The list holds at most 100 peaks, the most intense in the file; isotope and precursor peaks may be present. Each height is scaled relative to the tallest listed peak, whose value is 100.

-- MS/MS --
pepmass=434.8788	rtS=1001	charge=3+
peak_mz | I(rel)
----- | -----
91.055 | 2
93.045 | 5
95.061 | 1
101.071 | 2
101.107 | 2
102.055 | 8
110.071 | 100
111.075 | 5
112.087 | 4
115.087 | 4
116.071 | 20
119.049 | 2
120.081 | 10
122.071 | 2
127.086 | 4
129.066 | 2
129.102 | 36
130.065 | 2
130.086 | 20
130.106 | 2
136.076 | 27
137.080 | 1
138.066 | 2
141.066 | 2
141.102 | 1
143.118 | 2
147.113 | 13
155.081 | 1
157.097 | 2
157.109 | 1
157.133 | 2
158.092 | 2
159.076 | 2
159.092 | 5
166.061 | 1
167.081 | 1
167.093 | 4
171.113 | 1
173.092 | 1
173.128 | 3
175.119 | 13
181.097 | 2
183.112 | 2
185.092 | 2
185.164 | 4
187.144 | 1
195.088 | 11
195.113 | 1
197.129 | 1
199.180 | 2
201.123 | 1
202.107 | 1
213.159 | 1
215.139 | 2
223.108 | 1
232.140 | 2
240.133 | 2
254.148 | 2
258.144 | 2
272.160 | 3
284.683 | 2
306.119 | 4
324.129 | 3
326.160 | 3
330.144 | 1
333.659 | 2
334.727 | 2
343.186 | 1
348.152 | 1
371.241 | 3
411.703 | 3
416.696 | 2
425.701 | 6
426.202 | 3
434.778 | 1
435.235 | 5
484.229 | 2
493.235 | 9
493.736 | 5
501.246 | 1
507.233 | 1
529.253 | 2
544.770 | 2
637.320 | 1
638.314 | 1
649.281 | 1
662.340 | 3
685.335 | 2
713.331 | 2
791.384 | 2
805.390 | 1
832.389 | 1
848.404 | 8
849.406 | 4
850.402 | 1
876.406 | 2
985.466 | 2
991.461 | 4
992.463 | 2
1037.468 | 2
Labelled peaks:
imm. K: 101.107
imm. E: 102.055
imm. H: 110.071
imm. H+i: 111.075
imm. R-17: 112.087
y1-18: 129.102
y1-17: 130.086
y1-18+i: 130.106
imm. Y: 136.076
imm. Y+i: 137.080
y1: 147.113
PS-28 internal: 157.097
imm. W: 159.092
PS-18 internal: 167.081
a2: 167.093
PS internal: 185.092
b2: 195.088
y2-18: 272.160
b3-18: 306.119
b3: 324.129
b5(2+): 333.659
WR internal: 343.186
b7-18(2+): 416.696
b7(2+): 425.701
b7(2+)+i: 426.202
b8(2+): 507.233
GEWR internal: 529.253
y5: 637.320
b5-17: 649.281
b7-18: 832.389
First choice: HGEWRPSYE[+14.0157]K (confidence 0.90)
Mods: methylation on E9 | Formula: C59H83N17O17 | Explained intensity: 58% | Stretches of unproven order: H1-G2, W4-R5, P6-S7

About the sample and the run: Proteolytic enzyme: trypsin. Fragmentation method: HCD.